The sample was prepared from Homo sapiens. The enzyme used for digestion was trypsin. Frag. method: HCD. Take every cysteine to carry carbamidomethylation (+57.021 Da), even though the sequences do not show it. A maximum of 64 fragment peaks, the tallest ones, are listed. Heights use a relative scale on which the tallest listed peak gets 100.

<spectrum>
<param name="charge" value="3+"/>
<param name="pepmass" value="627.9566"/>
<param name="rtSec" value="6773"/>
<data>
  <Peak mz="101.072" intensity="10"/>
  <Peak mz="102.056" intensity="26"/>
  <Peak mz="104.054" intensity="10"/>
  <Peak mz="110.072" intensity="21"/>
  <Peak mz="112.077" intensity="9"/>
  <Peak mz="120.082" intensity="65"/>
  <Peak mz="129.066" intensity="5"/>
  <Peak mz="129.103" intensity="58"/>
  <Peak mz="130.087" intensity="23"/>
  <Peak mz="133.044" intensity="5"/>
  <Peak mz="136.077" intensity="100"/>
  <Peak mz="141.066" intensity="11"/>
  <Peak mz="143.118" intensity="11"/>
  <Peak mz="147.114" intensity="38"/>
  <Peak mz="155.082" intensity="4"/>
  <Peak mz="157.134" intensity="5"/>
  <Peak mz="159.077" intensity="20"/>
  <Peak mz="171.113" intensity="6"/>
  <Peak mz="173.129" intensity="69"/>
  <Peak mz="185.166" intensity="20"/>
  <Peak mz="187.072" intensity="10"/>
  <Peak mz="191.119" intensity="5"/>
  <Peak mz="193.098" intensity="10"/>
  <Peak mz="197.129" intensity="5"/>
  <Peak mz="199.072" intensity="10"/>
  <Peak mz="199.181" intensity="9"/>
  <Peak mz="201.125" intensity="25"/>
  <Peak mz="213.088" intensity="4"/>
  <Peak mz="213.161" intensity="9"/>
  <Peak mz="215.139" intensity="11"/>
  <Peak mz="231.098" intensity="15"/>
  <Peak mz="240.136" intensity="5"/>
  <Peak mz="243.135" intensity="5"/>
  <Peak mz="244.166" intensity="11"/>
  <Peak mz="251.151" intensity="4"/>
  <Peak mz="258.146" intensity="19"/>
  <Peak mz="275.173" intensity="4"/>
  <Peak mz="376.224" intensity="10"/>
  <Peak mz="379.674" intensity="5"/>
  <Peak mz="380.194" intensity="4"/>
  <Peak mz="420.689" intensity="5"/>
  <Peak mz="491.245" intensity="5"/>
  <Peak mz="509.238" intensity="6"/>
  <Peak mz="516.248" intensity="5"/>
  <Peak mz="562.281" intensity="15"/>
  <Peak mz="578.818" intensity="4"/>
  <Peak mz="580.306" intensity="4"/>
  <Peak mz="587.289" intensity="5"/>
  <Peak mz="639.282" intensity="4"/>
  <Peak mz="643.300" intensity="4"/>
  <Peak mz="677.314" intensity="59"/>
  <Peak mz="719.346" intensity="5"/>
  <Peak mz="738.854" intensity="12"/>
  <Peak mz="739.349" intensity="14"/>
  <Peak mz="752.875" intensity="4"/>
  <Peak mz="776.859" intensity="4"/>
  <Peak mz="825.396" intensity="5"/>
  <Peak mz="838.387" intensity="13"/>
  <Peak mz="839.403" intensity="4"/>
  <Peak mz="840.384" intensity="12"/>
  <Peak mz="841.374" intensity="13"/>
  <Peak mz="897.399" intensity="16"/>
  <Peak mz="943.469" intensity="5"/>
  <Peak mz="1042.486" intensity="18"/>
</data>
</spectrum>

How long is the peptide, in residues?
A total of 16 residues.

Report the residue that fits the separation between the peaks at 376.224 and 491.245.
The gap equals 115.021 and corresponds to aspartate (D), which has a residue mass of 115.027.

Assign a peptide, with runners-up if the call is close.
  SLELHEEFGYN[+0.9840]ADTQK: 0.99

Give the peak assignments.
136.08 [immonium Y], 173.13 [a2+], 120.08 [immonium F], 677.31 [y6+], 129.10 [y1-H2O+], 147.11 [y1+], 102.06 [immonium E], 201.13 [b2+], 130.09 [y1-NH3+], 110.07 [immonium H], 159.08 [internal-N[+0.9840]A-CO], 258.15 [y2-NH3+], 1042.49 [b9+], 897.40 [y8+], 562.28 [y5+], 841.37 [y14++], 838.39 [b7+], 840.38 [y7+], 215.14 [internal-LE-CO], 101.07 [immonium Q], 376.22 [y3+], 187.07 [internal-N[+0.9840]A], 509.24 [internal-ELHE], 420.69 [y7++], 491.25 [y4+], 243.14 [internal-LE], 380.19 [internal-ELH], 580.31 [b5+], 251.15 [internal-LH], 776.86 [y13++], 275.17 [y2+]

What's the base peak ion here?
The peak at m/z 136.077 is immonium Y: the immonium ion of tyrosine.

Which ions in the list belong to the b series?
b2, b5, b7 and b9.

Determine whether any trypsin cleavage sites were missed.
It has none.